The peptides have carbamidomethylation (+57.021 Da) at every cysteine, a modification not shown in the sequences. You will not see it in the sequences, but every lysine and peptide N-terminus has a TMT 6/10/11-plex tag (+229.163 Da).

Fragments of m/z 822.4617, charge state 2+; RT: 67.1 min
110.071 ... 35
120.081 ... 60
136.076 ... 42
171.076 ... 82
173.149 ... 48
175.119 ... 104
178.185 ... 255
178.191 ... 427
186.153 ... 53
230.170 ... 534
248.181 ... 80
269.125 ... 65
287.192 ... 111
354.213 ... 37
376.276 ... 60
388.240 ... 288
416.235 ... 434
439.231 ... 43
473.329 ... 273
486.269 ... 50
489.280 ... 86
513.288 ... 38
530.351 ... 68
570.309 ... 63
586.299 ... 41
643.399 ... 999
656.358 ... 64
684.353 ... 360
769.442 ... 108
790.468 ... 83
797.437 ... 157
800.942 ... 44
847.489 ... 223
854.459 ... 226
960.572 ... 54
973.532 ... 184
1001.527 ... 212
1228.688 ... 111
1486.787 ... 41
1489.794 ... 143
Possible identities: {"GEPGNIGFP[Oxidation]GPK": 0.90}
Calculated mass: 1642.9085 Da
Protein: Collagen alpha-2(I) chain (COL1A2, P08123)
Residues: 487-498
Precursor neutral mass: 1642.909 Da
Stretches of unproven order: none
Assigned peaks: 643.399 = y4; 230.170 = tag ion; 416.235 = b2; 684.353 = b5; 388.240 = a2; 473.329 = y2; 854.459 = b7; 847.489 = y6; 1001.527 = b8; 973.532 = a8; 797.437 = b6; 1228.688 = y10; 287.192 = b1; 769.442 = a6; 790.468 = y5; 171.076 = internal-P[Oxidation]G; 530.351 = y3; 269.125 = internal-PGN; 656.358 = a5; 570.309 = b4; 120.081 = imm(F); 376.276 = y1; 960.572 = y7; 439.231 = internal-PGNIG; 586.299 = internal-PGNIGF; 513.288 = b3

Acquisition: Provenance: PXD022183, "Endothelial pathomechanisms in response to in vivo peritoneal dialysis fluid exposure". Sample species: Homo sapiens. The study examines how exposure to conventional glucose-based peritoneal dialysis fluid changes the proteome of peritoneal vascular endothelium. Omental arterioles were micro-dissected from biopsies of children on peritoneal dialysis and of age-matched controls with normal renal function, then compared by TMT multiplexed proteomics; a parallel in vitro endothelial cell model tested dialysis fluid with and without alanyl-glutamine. The protease here was trypsin. Instrument: Q Exactive (fragmentation by HCD).